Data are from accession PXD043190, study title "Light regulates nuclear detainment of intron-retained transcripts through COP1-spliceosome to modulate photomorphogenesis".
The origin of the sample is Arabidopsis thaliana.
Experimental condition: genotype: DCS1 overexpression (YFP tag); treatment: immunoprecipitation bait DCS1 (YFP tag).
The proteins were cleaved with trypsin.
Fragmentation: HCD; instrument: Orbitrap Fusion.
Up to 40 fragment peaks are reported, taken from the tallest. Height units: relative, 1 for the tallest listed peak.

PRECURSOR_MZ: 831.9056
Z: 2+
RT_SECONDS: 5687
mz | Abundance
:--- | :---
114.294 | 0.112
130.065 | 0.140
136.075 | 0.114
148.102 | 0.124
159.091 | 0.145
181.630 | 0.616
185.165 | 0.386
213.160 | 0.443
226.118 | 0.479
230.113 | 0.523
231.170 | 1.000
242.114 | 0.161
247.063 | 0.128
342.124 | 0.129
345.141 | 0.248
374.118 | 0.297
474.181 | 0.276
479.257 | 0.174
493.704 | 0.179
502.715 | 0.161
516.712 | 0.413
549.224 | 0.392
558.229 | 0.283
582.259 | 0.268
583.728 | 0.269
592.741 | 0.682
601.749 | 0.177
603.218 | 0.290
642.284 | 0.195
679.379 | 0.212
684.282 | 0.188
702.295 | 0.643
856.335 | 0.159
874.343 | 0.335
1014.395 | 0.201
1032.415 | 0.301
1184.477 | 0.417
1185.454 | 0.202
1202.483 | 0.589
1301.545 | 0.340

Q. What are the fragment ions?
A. 231.170 y2; 230.113 b2; 345.141 b3; 474.181 b4; 702.295 b6; 874.343 b8; 1032.415 b10; 213.160 y2-H2O; 684.282 b6-H2O; 856.335 b8-H2O; 1014.395 b10-H2O; 1202.483 b12-H2O; 1301.545 b13-H2O; 374.118 int DEE

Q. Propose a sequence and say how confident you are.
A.
* TQDEEVGDGTTSVIVL (prob. 0.99)

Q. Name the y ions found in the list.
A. y2.

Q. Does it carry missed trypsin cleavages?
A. It has none.

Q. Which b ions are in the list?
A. b2, b3, b4, b6, b8 and b10.

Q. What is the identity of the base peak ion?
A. The ion observed at m/z 231.170 is y2. It represents the last 2 residues (VL), charge 1+.